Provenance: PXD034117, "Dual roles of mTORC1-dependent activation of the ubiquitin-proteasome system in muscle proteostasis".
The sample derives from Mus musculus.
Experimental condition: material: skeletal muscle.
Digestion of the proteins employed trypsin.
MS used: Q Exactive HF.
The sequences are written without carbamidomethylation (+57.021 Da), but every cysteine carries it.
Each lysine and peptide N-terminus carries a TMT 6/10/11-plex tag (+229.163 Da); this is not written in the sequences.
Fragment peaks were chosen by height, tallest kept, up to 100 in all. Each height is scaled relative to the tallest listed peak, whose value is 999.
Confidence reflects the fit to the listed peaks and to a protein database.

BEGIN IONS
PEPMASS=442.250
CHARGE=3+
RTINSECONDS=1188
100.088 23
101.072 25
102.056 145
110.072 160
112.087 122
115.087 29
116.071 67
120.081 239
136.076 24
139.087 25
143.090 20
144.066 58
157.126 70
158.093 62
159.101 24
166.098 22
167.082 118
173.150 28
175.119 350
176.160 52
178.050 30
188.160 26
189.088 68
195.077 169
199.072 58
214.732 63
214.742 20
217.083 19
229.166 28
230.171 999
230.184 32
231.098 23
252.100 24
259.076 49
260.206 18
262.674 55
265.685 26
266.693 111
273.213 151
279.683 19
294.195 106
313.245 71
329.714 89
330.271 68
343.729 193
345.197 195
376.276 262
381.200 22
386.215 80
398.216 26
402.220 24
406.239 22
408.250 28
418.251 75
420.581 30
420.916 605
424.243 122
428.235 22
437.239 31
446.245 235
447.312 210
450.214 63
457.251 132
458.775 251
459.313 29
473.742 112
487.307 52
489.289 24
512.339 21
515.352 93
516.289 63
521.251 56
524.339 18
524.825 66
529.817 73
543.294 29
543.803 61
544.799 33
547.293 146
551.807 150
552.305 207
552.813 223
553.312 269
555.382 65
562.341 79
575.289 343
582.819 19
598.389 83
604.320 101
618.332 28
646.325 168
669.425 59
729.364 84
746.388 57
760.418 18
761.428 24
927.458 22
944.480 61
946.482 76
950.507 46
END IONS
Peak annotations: [(102.056, "immonium E"), (112.087, "immonium R-17"), (158.093, "y1-17"), (175.119, "y1"), (230.171, "whole tag"), (266.693, "y2^2"), (345.197, "b1"), (418.251, "a2"), (420.916, "p-64^3"), (428.235, "b2-18"), (446.245, "b2"), (515.352, "y2-17"), (547.293, "a3"), (575.289, "b3"), (618.332, "a4"), (646.325, "b4"), (729.364, "b5-64")]
Candidate: DTEAM[Oxidation]KR [99%]
Chemical formula: C49[13C]8H99N13[15N]2O18S | Calculated mass: 1323.7222 Da | Intensity explained: 39% | Bonds covered: 6 of 6 | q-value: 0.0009 | Protein: Vinculin (Vcl, Q64727) | Precursor neutral mass: 1323.728 Da